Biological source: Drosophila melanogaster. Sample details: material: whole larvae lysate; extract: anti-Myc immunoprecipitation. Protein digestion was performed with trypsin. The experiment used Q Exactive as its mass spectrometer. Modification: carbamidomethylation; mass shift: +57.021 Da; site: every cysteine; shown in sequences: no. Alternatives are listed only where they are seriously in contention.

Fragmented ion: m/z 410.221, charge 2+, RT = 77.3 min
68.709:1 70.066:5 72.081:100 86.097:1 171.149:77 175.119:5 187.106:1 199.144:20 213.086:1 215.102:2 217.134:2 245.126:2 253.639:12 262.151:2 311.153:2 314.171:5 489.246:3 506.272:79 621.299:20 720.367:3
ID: VVDPFSR (99%)
Modified residues: none
Calculated monoisotopic mass: 818.4287 Da
Bonds covered: 5 of 6
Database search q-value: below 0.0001
Protein: Small ribosomal subunit protein eS1 (RpS3A, P55830)
Species: Drosophila melanogaster
Measured neutral mass: 818.427 Da
Stretches of unproven order: P4-F5
Peak identities: 70.066 (imm(P)); 72.081 (imm(V)); 171.149 (a2); 175.119 (y1); 187.106 (int. VD-CO); 199.144 (b2); 213.086 (int. DP); 215.102 (int. VD); 245.126 (y2-NH3); 253.639 (y4^2); 262.151 (y2); 311.153 (y5^2); 314.171 (b3); 489.246 (y4-NH3); 506.272 (y4); 621.299 (y5); 720.367 (y6)